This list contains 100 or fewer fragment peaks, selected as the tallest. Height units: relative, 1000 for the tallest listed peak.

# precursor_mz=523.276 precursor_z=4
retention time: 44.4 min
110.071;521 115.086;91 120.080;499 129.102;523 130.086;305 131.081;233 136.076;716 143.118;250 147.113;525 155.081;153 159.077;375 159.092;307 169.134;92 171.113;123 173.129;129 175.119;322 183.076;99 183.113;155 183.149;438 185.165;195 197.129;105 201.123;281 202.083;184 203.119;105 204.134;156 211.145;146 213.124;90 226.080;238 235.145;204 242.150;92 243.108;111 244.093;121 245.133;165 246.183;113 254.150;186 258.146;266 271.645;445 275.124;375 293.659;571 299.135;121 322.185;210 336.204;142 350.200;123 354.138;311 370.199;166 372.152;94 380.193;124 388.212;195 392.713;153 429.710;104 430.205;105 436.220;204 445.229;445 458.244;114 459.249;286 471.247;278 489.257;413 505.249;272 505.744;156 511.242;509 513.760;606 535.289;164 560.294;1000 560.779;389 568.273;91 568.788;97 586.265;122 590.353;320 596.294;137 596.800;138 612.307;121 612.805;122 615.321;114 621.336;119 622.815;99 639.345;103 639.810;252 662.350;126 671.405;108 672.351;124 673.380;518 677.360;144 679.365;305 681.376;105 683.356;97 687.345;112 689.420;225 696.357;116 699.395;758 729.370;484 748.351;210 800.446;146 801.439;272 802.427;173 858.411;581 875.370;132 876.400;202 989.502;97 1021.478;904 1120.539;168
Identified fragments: Imm-H 110.07; y1-H2O 129.10; y1-NH3 130.09; Imm-Y 136.08; y1 147.11; b4²⁺ 245.13; y2 246.18; int SAV 258.15; b2 275.12; b5²⁺ 293.66; b6²⁺ 350.20; b3-H2O 370.20; b3 388.21; y8²⁺ 429.71; y4 436.22; b4-H2O 471.25; b4 489.26; y9²⁺ 511.24; y5 535.29; y10²⁺ 560.78; y11²⁺ 596.29; y11²⁺ M+1 596.80; y12²⁺ 639.81; y6 672.35; y13-H2O²⁺ 687.35; y13²⁺ 696.36; b6 699.40; y7 729.37; y8 858.41; y9 1021.48; y10 1120.54
Top candidate: HHITPLLSAVYEGHVSCVK (0.99)
Mods: none
Monoisotopic mass: 2089.0779 Da
Neutral mass: 2089.075 Da
Order not shown by the fragments: S16-C17

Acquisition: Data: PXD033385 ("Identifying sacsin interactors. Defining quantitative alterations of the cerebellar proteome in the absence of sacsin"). The study's record names Homo sapiens and Mus musculus. Sample conditions: strain: C57BL/6; material: cerebellum; genotype: Sacs knockout; extract: whole tissue lysate (8 M urea); method: Orbitrap Exploris 480. Digestion of the proteins employed trypsin. These are HCD spectra.